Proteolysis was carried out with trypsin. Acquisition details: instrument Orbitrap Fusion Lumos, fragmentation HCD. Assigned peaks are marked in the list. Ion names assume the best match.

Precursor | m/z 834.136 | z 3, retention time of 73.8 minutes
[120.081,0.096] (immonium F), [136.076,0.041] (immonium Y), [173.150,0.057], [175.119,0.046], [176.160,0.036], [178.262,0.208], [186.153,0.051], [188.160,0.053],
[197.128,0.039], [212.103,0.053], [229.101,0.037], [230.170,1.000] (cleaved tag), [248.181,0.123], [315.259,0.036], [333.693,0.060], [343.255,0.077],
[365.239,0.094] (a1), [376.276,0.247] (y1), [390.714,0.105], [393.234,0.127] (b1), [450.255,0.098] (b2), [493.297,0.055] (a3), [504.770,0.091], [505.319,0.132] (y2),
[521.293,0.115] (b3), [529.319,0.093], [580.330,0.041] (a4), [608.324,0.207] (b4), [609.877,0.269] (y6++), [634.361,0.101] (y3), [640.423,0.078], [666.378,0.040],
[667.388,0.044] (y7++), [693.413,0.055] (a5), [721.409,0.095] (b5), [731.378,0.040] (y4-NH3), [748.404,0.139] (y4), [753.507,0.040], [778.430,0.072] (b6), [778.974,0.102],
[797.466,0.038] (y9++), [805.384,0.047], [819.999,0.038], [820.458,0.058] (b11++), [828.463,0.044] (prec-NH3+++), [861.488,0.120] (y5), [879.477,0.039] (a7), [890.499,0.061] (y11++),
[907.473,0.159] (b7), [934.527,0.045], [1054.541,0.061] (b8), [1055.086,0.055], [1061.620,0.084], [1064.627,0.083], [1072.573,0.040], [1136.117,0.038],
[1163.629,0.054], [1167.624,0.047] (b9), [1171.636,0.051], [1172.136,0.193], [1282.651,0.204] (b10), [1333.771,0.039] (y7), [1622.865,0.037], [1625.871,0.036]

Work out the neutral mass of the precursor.
Taking the proton mass 1.00728 off the m/z and then multiplying by 3 gives 2499.386 Da.

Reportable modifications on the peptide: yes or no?
The answer is yes: a TMT 6/10/11-plex tag on the N-terminus, a TMT 6/10/11-plex tag on K11 and a TMT 6/10/11-plex tag on K16.

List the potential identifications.
(+229.16)-YGASIGEFLDK(+229.16)LNEEK(+229.16)
How sure: firm